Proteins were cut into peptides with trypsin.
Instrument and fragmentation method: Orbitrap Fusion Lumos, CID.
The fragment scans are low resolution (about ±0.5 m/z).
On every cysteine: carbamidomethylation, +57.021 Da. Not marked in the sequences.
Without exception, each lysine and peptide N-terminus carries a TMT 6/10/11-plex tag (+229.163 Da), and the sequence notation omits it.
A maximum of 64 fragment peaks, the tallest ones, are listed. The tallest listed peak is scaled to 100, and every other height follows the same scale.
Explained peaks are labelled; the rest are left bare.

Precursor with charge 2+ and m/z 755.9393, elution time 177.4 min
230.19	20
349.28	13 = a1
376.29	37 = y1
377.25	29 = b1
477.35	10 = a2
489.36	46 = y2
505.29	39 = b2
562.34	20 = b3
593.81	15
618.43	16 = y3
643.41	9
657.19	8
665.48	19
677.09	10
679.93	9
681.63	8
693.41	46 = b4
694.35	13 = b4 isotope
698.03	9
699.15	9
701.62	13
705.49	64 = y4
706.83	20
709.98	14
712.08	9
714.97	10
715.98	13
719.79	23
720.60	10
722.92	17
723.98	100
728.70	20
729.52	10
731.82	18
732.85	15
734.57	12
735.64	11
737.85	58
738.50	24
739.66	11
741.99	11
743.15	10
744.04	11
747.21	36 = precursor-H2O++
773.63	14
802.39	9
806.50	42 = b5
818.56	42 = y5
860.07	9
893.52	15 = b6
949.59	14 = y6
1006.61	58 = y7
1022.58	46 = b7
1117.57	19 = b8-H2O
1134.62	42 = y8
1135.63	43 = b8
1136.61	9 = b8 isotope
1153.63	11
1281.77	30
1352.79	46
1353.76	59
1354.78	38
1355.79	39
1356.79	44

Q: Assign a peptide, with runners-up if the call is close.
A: FQGMISELK
Est. probability: 0.99
Other candidates: none